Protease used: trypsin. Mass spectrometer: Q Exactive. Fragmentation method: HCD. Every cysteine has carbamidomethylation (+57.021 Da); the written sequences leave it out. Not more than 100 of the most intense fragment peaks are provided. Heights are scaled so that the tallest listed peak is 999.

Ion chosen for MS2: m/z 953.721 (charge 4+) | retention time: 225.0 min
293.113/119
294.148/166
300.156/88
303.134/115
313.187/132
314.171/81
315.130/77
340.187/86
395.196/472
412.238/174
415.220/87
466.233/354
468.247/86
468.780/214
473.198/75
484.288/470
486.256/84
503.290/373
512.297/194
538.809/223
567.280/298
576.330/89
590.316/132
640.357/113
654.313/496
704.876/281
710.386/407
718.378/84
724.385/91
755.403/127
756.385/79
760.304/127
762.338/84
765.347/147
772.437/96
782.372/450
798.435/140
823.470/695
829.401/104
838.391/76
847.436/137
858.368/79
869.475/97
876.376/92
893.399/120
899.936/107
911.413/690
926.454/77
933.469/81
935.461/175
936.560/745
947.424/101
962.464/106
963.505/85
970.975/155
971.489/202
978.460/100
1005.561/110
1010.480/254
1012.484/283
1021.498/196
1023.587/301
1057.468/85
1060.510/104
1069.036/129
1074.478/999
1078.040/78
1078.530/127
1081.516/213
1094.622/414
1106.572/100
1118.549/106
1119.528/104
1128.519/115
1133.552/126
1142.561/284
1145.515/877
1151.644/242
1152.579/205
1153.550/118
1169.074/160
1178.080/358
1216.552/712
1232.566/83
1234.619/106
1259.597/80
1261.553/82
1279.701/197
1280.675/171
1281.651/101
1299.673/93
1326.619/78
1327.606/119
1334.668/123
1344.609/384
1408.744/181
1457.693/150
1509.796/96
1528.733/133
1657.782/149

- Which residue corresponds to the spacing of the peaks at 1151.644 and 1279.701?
  For a gap of 128.057, the match is glutamine (Q), with residue mass 128.059.

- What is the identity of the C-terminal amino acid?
  Lysine, symbol K.

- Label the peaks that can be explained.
  y2 +M(ox)K = 294.148, y3 +T = 395.196, y4 +A = 466.233, y5 +T = 567.280, y6 +S = 654.313, y7 +Q = 782.372, y8 +E = 911.413, y9 +Y = 1074.478, y10 +A = 1145.515, y11 +A = 1216.552, y12 +Q = 1344.609, y13 +L = 1457.693, y14 +A = 1528.733, y15 +E = 1657.782, b4 = 484.288, b6 +PE = 710.386, b7 +L = 823.470, b7(2+) = 412.238, b8 +L = 936.560, b8(2+) = 468.780, b9 +S = 1023.587, b9(2+) = 512.297, b10 +A = 1094.622, b11 +G = 1151.644, b11(2+) = 576.330, b12 +Q = 1279.701, b12(2+) = 640.357, b13 +E = 1408.744, b13(2+) = 704.876, b14 +T = 1509.796, b14(2+) = 755.403, b16(2+) +CE = 899.936, b17(2+) +A = 935.461, b18(2+) +A = 970.975, b19(2+) +T = 1021.498, b20(2+) +L = 1078.040, b21(2+) +E = 1142.561, b22(2+) +A = 1178.080, b23(2+) +L = 1234.619, y6-CH4SO = 590.316, y7-CH4SO = 718.378, y7-NH3 = 765.347, y8-H2O = 893.399, y9-CH4SO = 1010.480, y10-CH4SO = 1081.516, b9-H2O(2+) = 503.290, b10-H2O(2+) = 538.809, b17-H2O(2+) = 926.454, b18-NH3(2+) = 962.464, b19-H2O(2+) = 1012.484, b20-H2O(2+) = 1069.036, b21-H2O(2+) = 1133.552, b22-H2O(2+) = 1169.074, int YE = 293.113, int ALQ = 313.187, int LEA = 314.171, int GQE = 315.130, int PEL = 340.187, int ATLE = 415.220

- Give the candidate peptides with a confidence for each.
  VRLDPELLSAGQETCEAATLEALQAAYEQSTATM(ox)K
How sure: good